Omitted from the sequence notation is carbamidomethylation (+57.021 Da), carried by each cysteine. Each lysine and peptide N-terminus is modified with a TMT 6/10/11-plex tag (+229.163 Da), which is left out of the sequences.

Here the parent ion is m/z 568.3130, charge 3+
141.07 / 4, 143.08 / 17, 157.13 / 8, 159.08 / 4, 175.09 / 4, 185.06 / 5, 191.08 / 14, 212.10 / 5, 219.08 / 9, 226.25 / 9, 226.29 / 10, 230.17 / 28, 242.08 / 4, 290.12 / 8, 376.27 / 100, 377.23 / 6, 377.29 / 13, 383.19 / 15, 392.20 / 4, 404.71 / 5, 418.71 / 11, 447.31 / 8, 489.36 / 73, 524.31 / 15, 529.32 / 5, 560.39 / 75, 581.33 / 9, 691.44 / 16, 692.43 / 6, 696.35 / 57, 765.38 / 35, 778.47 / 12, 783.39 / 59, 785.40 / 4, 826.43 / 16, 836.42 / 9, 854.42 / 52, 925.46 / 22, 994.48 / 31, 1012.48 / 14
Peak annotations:
376.27 → y1
489.36 → y2
560.39 → y3
691.44 → y4
778.47 → y5
524.31 → b2
581.33 → b3
696.35 → b4
783.39 → b5
854.42 → b6
925.46 → b7
1012.48 → b8
765.38 → b5-18
836.42 → b6-18
994.48 → b8-18
826.43 → a6
141.07 → int(SA-18)
143.08 → int(AA)
159.08 → int(SA)
191.08 → int(SM-28)
219.08 → int(SM)
290.12 → int(ASM)
230.17 → whole tag
Peptide matches:
1) FFGDSAASMAIK [0.99]
Modified residues: only the fixed ones
Elemental formula: C72[13C]8H125N15[15N]2O21S
Theoretical neutral mass: 1701.9166 Da
Protein match: Hypoxia up-regulated protein 1 (HYOU1, Q9Y4L1)
Location: 80-91
Species: Homo sapiens
Residues whose order the peaks leave open: F1-F2

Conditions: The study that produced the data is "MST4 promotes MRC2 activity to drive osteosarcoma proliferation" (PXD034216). The sample comes from Homo sapiens. Experimental condition: strain: SaOS-2; material: osteosarcoma cells; tmt mix: MST4 overexpression and empty vector control, three replicates each. The proteins had been digested by trypsin. Mass spectrometer Orbitrap Fusion, fragmentation HCD.